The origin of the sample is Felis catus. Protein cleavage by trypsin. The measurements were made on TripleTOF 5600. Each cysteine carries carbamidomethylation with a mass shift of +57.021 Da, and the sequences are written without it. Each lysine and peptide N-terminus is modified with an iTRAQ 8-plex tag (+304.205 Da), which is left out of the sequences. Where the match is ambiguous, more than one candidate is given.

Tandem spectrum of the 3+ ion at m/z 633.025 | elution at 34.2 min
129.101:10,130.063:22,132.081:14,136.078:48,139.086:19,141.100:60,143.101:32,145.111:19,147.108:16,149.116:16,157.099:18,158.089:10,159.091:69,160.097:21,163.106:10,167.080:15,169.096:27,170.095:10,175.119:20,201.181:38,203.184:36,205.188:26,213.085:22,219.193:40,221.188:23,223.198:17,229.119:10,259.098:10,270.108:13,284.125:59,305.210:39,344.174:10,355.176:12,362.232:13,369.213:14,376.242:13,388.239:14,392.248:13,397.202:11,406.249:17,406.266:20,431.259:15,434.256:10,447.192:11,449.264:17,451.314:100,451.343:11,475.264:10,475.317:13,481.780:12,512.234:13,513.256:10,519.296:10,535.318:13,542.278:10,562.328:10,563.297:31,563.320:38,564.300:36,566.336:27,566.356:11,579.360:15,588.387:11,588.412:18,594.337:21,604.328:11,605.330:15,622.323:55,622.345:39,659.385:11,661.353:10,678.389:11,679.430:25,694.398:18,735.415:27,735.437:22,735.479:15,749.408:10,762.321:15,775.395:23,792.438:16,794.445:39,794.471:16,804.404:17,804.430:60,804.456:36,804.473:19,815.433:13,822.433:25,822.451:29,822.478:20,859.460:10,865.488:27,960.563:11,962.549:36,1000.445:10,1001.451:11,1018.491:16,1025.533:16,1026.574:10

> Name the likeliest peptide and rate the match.
- TSEISIPADLDK (0.99)

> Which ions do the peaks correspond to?
284.125 is int(PAD) | 369.213 is int(SIPA) | 406.266 is b1 | 451.314 is y1 | 481.780 is y6^2 | 512.234 is int(PADLD) | 566.336 is y2 | 594.337 is a3 | 604.328 is b3-H2O | 622.345 is b3 | 679.430 is y3 | 694.398 is y10-NH3^2 | 735.415 is b4 | 794.445 is y4 | 804.430 is b5-H2O | 822.451 is b5 | 865.488 is y5 | 962.549 is y6

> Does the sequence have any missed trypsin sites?
No site was missed.